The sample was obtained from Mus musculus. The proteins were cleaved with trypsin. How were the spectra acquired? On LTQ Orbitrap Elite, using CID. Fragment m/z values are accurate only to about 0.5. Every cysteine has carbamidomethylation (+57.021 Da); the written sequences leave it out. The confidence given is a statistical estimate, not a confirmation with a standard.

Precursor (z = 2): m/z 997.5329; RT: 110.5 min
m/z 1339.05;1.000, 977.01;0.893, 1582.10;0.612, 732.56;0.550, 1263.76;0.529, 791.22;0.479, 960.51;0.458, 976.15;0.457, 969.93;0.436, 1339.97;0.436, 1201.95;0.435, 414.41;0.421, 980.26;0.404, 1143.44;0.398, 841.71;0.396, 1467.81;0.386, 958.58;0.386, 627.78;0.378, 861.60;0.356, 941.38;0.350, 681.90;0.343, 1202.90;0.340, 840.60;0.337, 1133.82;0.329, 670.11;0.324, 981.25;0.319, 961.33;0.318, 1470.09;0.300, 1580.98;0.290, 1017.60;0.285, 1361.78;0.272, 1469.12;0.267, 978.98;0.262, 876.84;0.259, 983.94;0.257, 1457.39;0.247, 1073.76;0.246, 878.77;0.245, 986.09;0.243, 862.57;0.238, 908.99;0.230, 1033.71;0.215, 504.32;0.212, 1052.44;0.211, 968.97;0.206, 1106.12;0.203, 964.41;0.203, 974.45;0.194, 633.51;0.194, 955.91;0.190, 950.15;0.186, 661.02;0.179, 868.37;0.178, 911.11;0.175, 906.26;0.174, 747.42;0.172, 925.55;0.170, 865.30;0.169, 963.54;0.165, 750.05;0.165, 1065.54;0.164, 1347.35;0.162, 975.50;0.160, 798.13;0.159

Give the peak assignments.
m/z 504.32: y4
m/z 633.51: y5 +E
m/z 732.56: y6 +V
m/z 861.60: y7 +E
m/z 960.51: y8 +V
m/z 1073.76: y9 +L
m/z 1201.95: y10 +Q
m/z 1339.05: y11 +H
m/z 670.11: y11²⁺
m/z 1467.81: y12 +E
m/z 1580.98: y13 +L
m/z 791.22: y13²⁺
m/z 840.60: y14²⁺ +V
m/z 414.41: b4
m/z 1133.82: b10
m/z 1361.78: b12 +EV
m/z 1017.60: b9-NH3
m/z 862.57: y7 M+1
m/z 961.33: y8 M+1
m/z 1202.90: y10 M+1
m/z 1339.97: y11 M+1

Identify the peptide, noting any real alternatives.
[Carbamyl]-TVAVLEHQLVEVEETVR
Estimated probability: 0.85

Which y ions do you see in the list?
y4, y5, y6, y7, y8, y9, y10, y11, y12, y13 and y14.

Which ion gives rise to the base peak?
Peak at m/z 1339.05, assigned y11: the last 11 residues (HQLVEVEETVR), charge 1+.

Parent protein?
Tripartite motif-containing protein 72 (Trim72, Q1XH17), residues 150 to 166.